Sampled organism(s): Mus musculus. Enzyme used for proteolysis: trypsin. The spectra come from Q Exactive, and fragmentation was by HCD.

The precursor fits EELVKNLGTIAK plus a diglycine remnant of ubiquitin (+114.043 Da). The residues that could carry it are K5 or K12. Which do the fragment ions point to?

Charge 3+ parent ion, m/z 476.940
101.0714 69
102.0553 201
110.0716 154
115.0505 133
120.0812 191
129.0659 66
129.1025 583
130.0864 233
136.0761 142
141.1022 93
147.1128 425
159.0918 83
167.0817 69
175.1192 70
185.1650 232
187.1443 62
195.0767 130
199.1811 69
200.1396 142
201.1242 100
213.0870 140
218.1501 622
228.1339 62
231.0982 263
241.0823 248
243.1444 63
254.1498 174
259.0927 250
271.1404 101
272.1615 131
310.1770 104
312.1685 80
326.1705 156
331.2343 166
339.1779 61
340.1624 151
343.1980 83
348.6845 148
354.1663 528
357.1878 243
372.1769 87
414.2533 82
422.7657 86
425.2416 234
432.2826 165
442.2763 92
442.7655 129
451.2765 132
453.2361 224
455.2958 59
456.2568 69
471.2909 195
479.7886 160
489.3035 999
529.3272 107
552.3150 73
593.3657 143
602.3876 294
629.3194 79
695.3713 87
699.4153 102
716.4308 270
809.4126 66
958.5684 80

A fit to y1+ at 147.1128, y2+ at 218.1501 and y5+ at 489.3035 is obtained with K5 and not with K12. The residue carrying it is K5: EELVK[+114.0429]NLGTIAK.

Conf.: almost certain
Marked peaks: 147.11 (y1+) | 218.15 (y2+) | 331.23 (y3+) | 432.28 (y4+) | 489.30 (y5+) | 602.39 (y6+) | 716.43 (y7+) | 958.57 (y8+) | 479.79 (y8++) | 529.33 (y9++) | 259.09 (b2+) | 372.18 (b3+) | 129.10 (y1-H2O+) | 130.09 (y1-NH3+) | 200.14 (y2-H2O+) | 201.12 (y2-NH3+) | 471.29 (y5-H2O+) | 241.08 (b2-H2O+) | 354.17 (b3-H2O+) | 453.24 (b4-H2O+) | 695.37 (b5-H2O+) | 348.68 (b5-NH3++) | 809.41 (b6-H2O+) | 102.06 (a1+) | 231.10 (a2+) | 228.13 (internal NL) | 254.15 (internal LGT-H2O) | 272.16 (internal LGT) | 343.20 (internal GTIA) | 357.19 (internal K[+114.0429]N) | 455.30 (internal LVK[+114.0429]) | 456.26 (internal VK[+114.0429]N)